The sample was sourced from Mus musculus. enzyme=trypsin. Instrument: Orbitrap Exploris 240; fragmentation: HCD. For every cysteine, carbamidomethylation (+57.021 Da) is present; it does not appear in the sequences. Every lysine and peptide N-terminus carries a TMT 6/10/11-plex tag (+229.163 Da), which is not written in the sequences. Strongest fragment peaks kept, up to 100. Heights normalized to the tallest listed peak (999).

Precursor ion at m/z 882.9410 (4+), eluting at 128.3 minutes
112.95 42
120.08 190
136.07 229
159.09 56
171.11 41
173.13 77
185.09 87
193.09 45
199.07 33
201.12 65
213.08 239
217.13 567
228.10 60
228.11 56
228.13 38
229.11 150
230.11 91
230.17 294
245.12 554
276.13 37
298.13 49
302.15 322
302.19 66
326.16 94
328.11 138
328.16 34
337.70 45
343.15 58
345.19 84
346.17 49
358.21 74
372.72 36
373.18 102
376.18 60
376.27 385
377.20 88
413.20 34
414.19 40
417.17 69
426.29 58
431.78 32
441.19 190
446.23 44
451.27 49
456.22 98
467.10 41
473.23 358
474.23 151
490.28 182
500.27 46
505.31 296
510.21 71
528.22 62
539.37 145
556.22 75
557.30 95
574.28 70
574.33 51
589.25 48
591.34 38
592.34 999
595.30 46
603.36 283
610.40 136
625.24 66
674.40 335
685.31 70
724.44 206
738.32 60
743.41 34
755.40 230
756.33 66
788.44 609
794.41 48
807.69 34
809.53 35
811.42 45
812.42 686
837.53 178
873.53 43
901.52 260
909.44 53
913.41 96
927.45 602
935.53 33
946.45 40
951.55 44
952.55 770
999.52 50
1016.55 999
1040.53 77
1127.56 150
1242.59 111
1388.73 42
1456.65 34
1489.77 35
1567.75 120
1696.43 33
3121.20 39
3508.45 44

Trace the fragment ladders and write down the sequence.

For precursor m/z 882.9410 and charge 4+: neutral mass 3527.735 Da.

y ladder (C-terminus first), start = water + proton (19.018):
y1 376.27: +357.25 = K(+229.16)
y2 505.31: +129.04 = E
y3 592.34: +87.03 = S
y4 755.40: +163.06 = Y
y5 812.42: +57.02 = G
y6 927.45: +115.03 = D
y7 1040.53: +113.08 = L/I
y8 1127.56: +87.03 = S
y9 1242.59: +115.03 = D
y? 1567.75: +325.16 = a gap that this step does not resolve
How far from the last y ion to MH+? 1960.99 = a gap that this step does not resolve

b ions, from the N-terminus, starting at a proton (1.007):
b1 377.20: +376.19 = M(+15.99) with the terminal +229.16
b2 490.28: +113.08 = L/I
b3 603.36: +113.08 = L/I
b4 674.40: +71.04 = A
b5 788.44: +114.04 = N
b6 901.52: +113.08 = L/I
b7 1016.55: +115.03 = D
b? 1388.73: +372.18 = a gap that this step does not resolve
b? 1489.77: +101.04 = T

b 1489.77 plus y 1567.75 differs from the neutral mass plus two protons by 472.23 = a gap that this step does not resolve

Partial sequence: M(+15.99)LLANLD<372.18>T<472.23><325.16>DSLDGYSEK. I and L are not distinguished.

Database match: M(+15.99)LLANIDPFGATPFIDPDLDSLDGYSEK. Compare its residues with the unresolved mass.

- PFGA: calculated 372.180, observed 372.18
- PFID: calculated 472.232, observed 472.23
- PDL: calculated 325.164, observed 325.16
Peptide mass: 3527.779 Da (calculated).

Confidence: 99%
Peaks accounted for: y1 376.27 | y2 505.31 | y3 592.34 | y4 755.40 | y5 812.42 | y6 927.45 | y7 1040.53 | y8 1127.56 | y9 1242.59 | y12 1567.75 | b1 377.20 | b2 490.28 | b3 603.36 | b4 674.40 | b5 788.44 | b6 901.52 | b7 1016.55 | b11 1388.73 | b12 1489.77 | y3-H2O 574.33 | y5-H2O 794.41 | y6-H2O 909.44 | b2-CH4SO 426.29 | b3-CH4SO 539.37 | b4-CH4SO 610.40 | b5-CH4SO 724.44 | b6-CH4SO 837.53 | b7-CH4SO 952.55 | b7-NH3 999.52 | a6 873.53 | int SL-CO 173.13 | int DP-CO 185.09 | int SL 201.12 | int DP 213.08 | int PF-CO 217.13 | int NI 228.13 | int ID 229.11 | int GAT 230.11 | int PF 245.12 | int FGA 276.13 | int PFG 302.15 | int IDP 326.16 | int DPD 328.11 | int TPF-H2O 328.16 | int NID 343.15 | int TPF 346.17 | int PFI 358.21 | int PFGA 373.18 | int FID 376.18 | int ANID 414.19 | int DPFG 417.17 | int IDPD 441.19 | int IDPF 473.23 | int PFGAT 474.23 | int PDLDS 528.22 | int PFIDPD 685.31 | Imm-F 120.08 | Imm-Y 136.07 | whole tag 230.17